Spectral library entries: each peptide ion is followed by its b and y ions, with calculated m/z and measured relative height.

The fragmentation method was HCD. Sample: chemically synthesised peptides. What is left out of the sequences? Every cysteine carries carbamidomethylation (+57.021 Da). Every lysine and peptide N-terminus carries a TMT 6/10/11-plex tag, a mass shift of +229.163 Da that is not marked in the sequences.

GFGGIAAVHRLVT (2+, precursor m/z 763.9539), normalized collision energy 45
110.071;1.000 <imm H>
120.066;0.020 <y1>
287.192;0.400 <b1>
434.260;0.150 <b2>
488.319;0.100 <y4>
491.282;0.160 <b3>
520.298;0.100 <b9++>
548.303;0.520 <b4>
598.349;0.100 <b10++>
625.378;0.080 <y5>
654.891;0.020 <b11++>
661.387;0.610 <b5>
704.425;0.090 <b12++>
724.446;0.030 <y6>
732.424;0.800 <b6>
795.484;0.030 <y7>
803.461;0.870 <b7>
866.521;0.050 <y8>
902.530;0.300 <b8>
979.605;0.020 <y9>
1036.626;0.020 <y10>
1039.589;0.060 <b9>
1093.648;0.030 <y11>
1308.774;0.030 <b11>

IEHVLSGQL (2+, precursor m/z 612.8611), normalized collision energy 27
260.160;0.090 <y2>
317.182;0.040 <y3>
343.254;0.010 <b1>
354.716;0.220 <b4++>
404.214;0.110 <y4>
411.258;0.230 <b5++>
454.774;0.230 <b6++>
472.297;0.040 <b2>
483.285;0.110 <b7++>
517.298;0.080 <y5>
547.314;1.000 <b8++>
609.356;0.210 <b3>
616.366;0.030 <y6>
708.424;0.240 <b4>
821.508;0.280 <b5>
908.540;0.060 <b6>
965.562;0.080 <b7>

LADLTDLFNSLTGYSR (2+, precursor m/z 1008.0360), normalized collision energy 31
175.119;0.200 <y1>
262.151;0.060 <y2>
343.254;0.490 <b1>
414.291;0.250 <b2>
482.236;0.060 <y4>
529.318;1.000 <b3>
583.283;0.100 <y5>
642.402;0.160 <b4>
743.450;0.120 <b5>
783.400;0.060 <y7>
858.477;0.550 <b6>
897.442;0.100 <y8>
971.561;0.150 <b7>
1044.511;0.120 <y9>
1118.630;0.070 <b8>
1157.595;0.360 <y10>
1232.672;0.050 <b9>
1272.622;0.060 <y11>
1319.704;0.040 <b10>
1373.670;0.070 <y12>
1486.754;0.180 <y13>

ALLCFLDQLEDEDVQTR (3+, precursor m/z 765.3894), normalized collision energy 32
175.119;0.180 <y1>
276.167;0.150 <y2>
404.225;0.160 <y3>
414.291;0.090 <b2>
503.294;0.230 <y4>
527.375;0.250 <b3>
618.321;0.140 <y5>
687.406;0.710 <b4>
747.363;0.260 <y6>
834.474;0.900 <b5>
862.390;0.560 <y7>
947.559;0.360 <b6>
991.433;1.000 <y8>
1062.586;0.290 <b7>
1104.517;0.360 <y9>
1190.644;0.170 <b8>
1232.575;0.120 <y10>
1347.602;0.210 <y11>

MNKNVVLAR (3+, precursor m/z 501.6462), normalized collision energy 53
175.119;1.000 <y1>
246.156;0.110 <y2>
359.240;0.110 <y3>
361.211;0.240 <b1>
416.759;0.300 <b3++>
458.309;0.080 <y4>
473.781;0.560 <b4++>
475.254;0.160 <b2>
523.315;0.070 <b5++>
557.377;0.050 <y5>
671.420;0.030 <y6>
946.554;0.020 <b4>

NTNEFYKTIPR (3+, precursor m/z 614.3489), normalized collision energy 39
175.119;0.870 <y1>
272.172;1.000 <y2>
344.213;0.610 <b1>
385.256;0.220 <y3>
422.284;0.090 <y5++>
445.261;0.310 <b2>
486.303;0.330 <y4>
503.816;0.120 <y6++>
559.304;0.480 <b3>
577.350;0.360 <y7++>
678.372;0.520 <b7++>
688.346;0.900 <b4>
698.893;0.140 <y9++>
728.895;0.490 <b8++>
749.417;0.110 <y10++>
785.438;0.120 <b9++>
833.964;0.460 <b10++>
998.478;0.130 <b6>
1006.625;0.070 <y6>

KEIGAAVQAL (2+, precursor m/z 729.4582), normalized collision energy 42
132.102;0.100 <y1>
203.139;0.040 <y2>
479.310;0.880 <b5++>
514.829;1.000 <b6++>
564.363;0.260 <b7++>
587.428;0.060 <b1>
628.392;0.130 <b8++>
716.471;0.080 <b2>
829.555;0.030 <b3>
886.576;0.070 <b4>
957.613;0.130 <b5>
1028.651;0.150 <b6>
1127.719;0.050 <b7>

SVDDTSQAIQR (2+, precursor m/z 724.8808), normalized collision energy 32
175.119;0.450 <y1>
303.178;0.080 <y2>
317.202;0.270 <b1>
416.271;0.210 <b2>
487.299;0.060 <y4>
531.298;0.690 <b3>
615.357;0.040 <y5>
646.325;0.900 <b4>
702.389;0.140 <y6>
747.372;0.130 <b5>
803.437;1.000 <y7>
834.404;0.110 <b6>
918.464;0.670 <y8>
962.463;0.200 <b7>
1033.500;0.690 <b8>
1132.559;0.190 <y10>
1146.584;0.270 <b9>
1274.643;0.220 <b10>

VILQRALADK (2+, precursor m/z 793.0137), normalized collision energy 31
329.239;0.090 <b1>
376.276;1.000 <y1>
442.323;0.060 <b2>
491.303;0.050 <y2>
547.866;0.010 <b8++>
555.407;0.050 <b3>
562.340;0.060 <y3>
572.356;0.020 <y8++>
605.379;0.440 <b9++>
628.898;0.020 <y9++>
675.424;0.030 <y4>
683.465;0.030 <b4>
746.461;0.080 <y5>
839.566;0.060 <b5>
902.562;0.020 <y6>
910.604;0.030 <b6>
1023.688;0.040 <b7>
1030.621;0.030 <y7>
1094.725;0.050 <b8>
1143.705;0.040 <y8>
1209.752;0.910 <b9>
1256.789;0.090 <y9>

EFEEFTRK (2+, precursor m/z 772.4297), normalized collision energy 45
359.213;1.000 <b1>
376.276;0.970 <y1>
390.750;0.040 <y4++>
455.271;0.020 <y5++>
506.281;0.400 <b2>
532.377;0.100 <y2>
593.327;0.030 <y7++>
633.424;0.060 <y3>
635.324;0.600 <b3>
764.366;0.650 <b4>
780.493;0.150 <y4>
909.536;0.120 <y5>
911.435;0.170 <b5>
1012.482;0.160 <b6>
1038.578;0.050 <y6>
1185.646;0.110 <y7>

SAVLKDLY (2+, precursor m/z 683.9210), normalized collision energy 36
182.081;0.020 <y1>
317.202;0.080 <b1>
388.239;0.140 <b2>
479.328;0.120 <b5++>
487.308;0.210 <b3>
536.842;1.000 <b6++>
593.384;0.180 <b7++>
600.392;0.150 <b4>
767.450;0.120 <y4>
880.534;0.180 <y5>
979.603;0.100 <y6>
1050.640;0.100 <y7>

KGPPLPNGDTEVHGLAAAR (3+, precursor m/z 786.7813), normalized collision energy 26
175.119;0.210 <y1>
246.156;0.030 <y2>
294.218;0.070 <b1++>
317.193;0.050 <y3>
322.728;0.350 <b2++>
348.201;0.160 <y7++>
371.255;0.480 <b3++>
388.230;0.090 <y4>
397.735;0.030 <y8++>
419.781;0.080 <b4++>
476.323;1.000 <b5++>
501.314;0.060 <y5>
512.780;0.060 <y10++>
524.850;0.020 <b6++>
558.336;0.400 <y6>
581.871;0.140 <b7++>
587.428;0.210 <b1>
598.805;0.040 <y12++>
610.382;0.060 <b8++>
644.450;0.160 <b2>
655.826;0.040 <y13++>
667.895;0.300 <b9++>
695.395;0.450 <y7>
704.352;0.230 <y14++>
718.419;0.070 <b10++>
741.502;0.050 <b3>
782.940;0.300 <b11++>
794.463;0.250 <y8>
832.475;0.170 <b12++>
857.947;0.060 <y17++>
886.458;0.020 <y18++>
901.004;0.050 <b13++>
923.506;0.050 <y9>
929.515;0.040 <b14++>
951.639;0.360 <b5>
986.057;0.020 <b15++>
1021.575;0.020 <b16++>
1024.553;0.340 <y10>
1057.094;0.040 <b17++>
1092.613;0.080 <b18++>
1139.580;0.070 <y11>
1196.602;0.170 <y12>
1310.645;0.140 <y13>
1334.783;0.040 <b9>
1407.698;0.710 <y14>
1520.782;0.040 <y15>
1564.874;0.020 <b11>
1617.834;0.050 <y16>
1663.942;0.020 <b12>
1714.887;0.020 <y17>
1771.909;0.030 <y18>

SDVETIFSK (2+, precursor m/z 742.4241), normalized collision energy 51
317.202;0.150 <b1>
376.276;0.070 <y1>
432.229;1.000 <b2>
463.308;0.070 <y2>
531.298;0.170 <b3>
610.376;0.040 <y3>
660.340;0.300 <b4>
761.388;0.070 <b5>

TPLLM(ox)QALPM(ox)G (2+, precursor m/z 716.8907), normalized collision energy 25
223.075;0.040 <y2>
320.127;1.000 <y3>
331.218;0.010 <b1>
433.212;0.040 <y4>
541.355;0.010 <b3>
654.439;0.030 <b4>
801.474;0.030 <b5>
929.533;0.020 <b6>
1000.570;0.110 <b7>
1113.654;0.570 <b8>